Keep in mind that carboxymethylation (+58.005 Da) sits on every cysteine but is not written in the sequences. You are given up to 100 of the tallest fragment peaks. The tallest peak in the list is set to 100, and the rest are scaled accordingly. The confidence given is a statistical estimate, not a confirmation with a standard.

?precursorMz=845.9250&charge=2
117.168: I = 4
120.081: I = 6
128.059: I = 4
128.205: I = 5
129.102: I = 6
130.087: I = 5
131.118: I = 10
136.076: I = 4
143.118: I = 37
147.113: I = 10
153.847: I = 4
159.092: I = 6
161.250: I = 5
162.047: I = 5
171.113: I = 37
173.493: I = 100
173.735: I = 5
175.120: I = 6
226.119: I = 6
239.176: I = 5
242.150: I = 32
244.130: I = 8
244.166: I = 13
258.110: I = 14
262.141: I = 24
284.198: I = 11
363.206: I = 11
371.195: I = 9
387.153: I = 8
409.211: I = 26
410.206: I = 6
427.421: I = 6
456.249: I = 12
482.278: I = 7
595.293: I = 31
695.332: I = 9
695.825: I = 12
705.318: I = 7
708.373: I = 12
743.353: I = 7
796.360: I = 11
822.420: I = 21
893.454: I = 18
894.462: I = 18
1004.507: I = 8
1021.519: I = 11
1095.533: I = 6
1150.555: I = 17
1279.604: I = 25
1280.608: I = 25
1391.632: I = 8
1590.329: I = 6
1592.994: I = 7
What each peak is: 147.113 = y1; 262.141 = y2; 409.211 = y3; 595.293 = y4; 708.373 = y5; 822.420 = y6; 893.454 = y7; 1021.519 = y8; 1150.555 = y9; 1279.604 = y10; 171.113 = b2; 284.198 = b3; 129.102 = y1-H2O; 130.087 = y1-NH3; 244.130 = y2-H2O; 695.332 = y11-H2O++; 695.825 = y11-NH3++; 143.118 = a2; 242.150 = internal LQ; 258.110 = internal QE; 371.195 = internal LQE; 387.153 = internal QEE; 120.081 = imm. F; 159.092 = imm. W; 894.462 = y7 iso1; 1280.608 = y10 iso1
ID: AVLQEEQANLWFS(fo)K
Chance of being right: 0.90
Modifications: formylation on S13; Calculated monoisotopic mass: 1689.8362 Da; Protein match: pre-rRNA 2'-O-ribose RNA methyltransferase FTSJ3 (FTSJ3, Q8IY81); Location: 519-532; Protein's organism: Homo sapiens; Order not fixed by the main ion series: A1-V2

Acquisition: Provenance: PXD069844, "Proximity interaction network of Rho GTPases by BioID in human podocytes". The sample was prepared from Homo sapiens. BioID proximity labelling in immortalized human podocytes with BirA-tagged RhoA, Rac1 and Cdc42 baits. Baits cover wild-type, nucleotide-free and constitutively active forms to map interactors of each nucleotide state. The sample: material: immortalized podocytes, streptavidin pulldown; treatment: BioID bait Cdc42; genotype: wild type. Proteolytic enzyme: trypsin. Spectra were acquired on Orbitrap Fusion.